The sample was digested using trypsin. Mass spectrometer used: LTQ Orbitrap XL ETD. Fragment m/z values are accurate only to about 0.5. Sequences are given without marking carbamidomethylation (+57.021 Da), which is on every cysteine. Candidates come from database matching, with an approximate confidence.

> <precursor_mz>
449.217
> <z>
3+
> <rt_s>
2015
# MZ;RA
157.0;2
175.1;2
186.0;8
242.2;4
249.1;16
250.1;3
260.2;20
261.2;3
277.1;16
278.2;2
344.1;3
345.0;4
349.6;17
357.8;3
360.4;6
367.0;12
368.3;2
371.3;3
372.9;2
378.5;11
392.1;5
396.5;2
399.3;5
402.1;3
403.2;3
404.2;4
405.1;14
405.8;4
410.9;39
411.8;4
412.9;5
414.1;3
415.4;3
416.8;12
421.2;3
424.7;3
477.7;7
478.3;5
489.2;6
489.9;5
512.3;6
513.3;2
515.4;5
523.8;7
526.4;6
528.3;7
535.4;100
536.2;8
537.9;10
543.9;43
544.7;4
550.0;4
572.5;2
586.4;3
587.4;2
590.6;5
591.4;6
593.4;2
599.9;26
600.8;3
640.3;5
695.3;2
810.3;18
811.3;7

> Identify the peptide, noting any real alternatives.
FEDSNIQHDIK
Match confidence: 99%

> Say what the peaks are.
535.4 [y9²⁺], 543.9 [b9²⁺], 599.9 [y10²⁺], 260.2 [y2], 249.1 [a2], 277.1 [b2], 512.3 [y4], 640.3 [y5], 392.1 [b3], 513.3 [y4 13C]